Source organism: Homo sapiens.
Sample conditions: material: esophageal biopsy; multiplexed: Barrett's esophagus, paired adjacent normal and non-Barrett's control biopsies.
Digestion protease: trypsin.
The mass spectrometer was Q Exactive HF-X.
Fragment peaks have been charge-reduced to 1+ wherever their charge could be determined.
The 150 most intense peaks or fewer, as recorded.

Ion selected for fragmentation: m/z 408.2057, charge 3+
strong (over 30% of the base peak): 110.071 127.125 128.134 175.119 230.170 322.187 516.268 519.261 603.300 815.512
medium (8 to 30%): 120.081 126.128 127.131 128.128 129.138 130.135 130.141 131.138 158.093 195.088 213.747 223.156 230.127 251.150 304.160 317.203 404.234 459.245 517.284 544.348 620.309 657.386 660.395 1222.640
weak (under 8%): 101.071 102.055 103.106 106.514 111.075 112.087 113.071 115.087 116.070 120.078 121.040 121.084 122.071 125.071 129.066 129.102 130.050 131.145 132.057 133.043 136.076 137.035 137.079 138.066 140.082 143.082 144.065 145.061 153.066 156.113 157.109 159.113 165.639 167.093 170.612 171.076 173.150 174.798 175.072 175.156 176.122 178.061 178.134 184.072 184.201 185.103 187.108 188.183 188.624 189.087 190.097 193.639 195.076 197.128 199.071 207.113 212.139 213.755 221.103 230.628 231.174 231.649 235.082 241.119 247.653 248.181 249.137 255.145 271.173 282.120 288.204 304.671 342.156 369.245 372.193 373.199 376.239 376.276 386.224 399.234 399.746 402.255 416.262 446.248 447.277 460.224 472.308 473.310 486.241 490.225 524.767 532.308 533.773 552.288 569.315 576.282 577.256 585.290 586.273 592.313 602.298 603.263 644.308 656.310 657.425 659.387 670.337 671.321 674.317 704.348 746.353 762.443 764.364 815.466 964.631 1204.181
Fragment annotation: 175.119 -> y1 +R; 322.187 -> y2 +F; 459.245 -> y3 +H; 230.127 -> y3++; 516.268 -> y4 +G; 603.300 -> y5 +S; 704.348 -> y6 +T; 317.203 -> b1 +[TMT6plex]-S; 404.234 -> b2 +S; 519.261 -> b3 +D; 620.309 -> b4 +T; 764.364 -> b6 +SG; 157.109 -> y1-H2O; 158.093 -> y1-NH3; 585.290 -> y5-H2O; 586.273 -> y5-NH3; 386.224 -> b2-H2O; 602.298 -> b4-H2O; 746.353 -> b6-H2O; 376.239 -> a2; 592.313 -> a4; 145.061 -> internal SG; 167.093 -> internal GH-CO; 171.076 -> internal TS-H2O; 189.087 -> internal TS; 195.088 -> internal GH; 282.120 -> internal SGH; 342.156 -> internal GHF; 110.071 -> imm(H); 112.087 -> imm(R-NH3); 120.081 -> imm(F); 230.170 -> cleaved tag; 126.128 -> tag reporter; 127.125 -> tag reporter; 127.131 -> tag reporter; 128.128 -> tag reporter; 128.134 -> tag reporter; 129.138 -> tag reporter; 130.135 -> tag reporter; 130.141 -> tag reporter; 131.138 -> tag reporter; 131.145 -> tag reporter; 111.075 -> imm(H) isotope; 121.084 -> imm(F) isotope; 176.122 -> y1 isotope; 230.628 -> y3++ isotope; 231.174 -> cleaved tag isotope
Proposed peptides:
1. [TMT6plex]-SSDTSGHFR	very strong, 99%
Mods: a TMT 6/10/11-plex tag on the N-terminus
Theoretical neutral mass: 1221.5941 Da
Precursor mass error: +1.0 ppm
Share of listed intensity explained: 60%
Bonds covered: 8 of 8
Protein match: Annexin A6 (ANXA6, P08133)
Taxon: Homo sapiens
Residues whose order the peaks leave open: none